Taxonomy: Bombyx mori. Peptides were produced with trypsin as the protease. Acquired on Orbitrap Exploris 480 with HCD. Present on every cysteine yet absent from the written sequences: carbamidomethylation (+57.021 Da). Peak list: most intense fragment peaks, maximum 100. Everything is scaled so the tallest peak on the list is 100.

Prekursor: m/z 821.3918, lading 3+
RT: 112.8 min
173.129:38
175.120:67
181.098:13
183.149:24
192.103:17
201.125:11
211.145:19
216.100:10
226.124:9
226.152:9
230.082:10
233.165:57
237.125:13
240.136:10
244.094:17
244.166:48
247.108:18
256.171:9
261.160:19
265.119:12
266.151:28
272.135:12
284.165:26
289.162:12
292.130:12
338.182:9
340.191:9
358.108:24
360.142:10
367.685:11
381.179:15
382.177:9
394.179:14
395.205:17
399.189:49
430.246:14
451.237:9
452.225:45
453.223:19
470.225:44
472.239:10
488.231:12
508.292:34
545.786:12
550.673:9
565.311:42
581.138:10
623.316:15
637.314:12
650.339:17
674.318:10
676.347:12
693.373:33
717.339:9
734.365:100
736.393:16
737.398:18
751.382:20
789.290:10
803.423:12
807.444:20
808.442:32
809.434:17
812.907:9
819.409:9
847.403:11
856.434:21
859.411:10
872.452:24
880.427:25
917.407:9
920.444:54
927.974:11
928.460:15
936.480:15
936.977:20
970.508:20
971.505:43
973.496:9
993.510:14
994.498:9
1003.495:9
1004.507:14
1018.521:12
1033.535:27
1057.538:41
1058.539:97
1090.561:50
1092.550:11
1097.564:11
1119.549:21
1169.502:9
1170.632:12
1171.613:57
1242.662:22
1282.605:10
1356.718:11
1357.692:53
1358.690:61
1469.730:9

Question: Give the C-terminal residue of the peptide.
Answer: Arginine (R)

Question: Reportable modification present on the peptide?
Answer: Reportable modification: yes; oxidation on M13.

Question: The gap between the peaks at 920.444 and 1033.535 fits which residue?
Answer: Spacing 113.091 -> leucine or isoleucine (L/I), residue mass 113.084.

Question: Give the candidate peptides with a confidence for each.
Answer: {"FLGGEKPGFADYM[Oxidation]IWPWFER": "high, 99%"}

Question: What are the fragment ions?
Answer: 175.120: y1 | 233.165: a2 | 261.160: b2 | 367.685: y5++ | 451.237: y3 | 637.314: y4 | 717.339: y5-NH3 | 734.365: y5 | 920.444: y6 | 1004.507: b10 | 1033.535: y7 | 1119.549: b11 | 1282.605: b12

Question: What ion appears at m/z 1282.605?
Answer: mz=1282.605; ion=b12; description=the first 12 residues (FLGGEKPGFADY), charge 1+

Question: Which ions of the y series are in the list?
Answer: y1, y3, y4, y5, y6 and y7.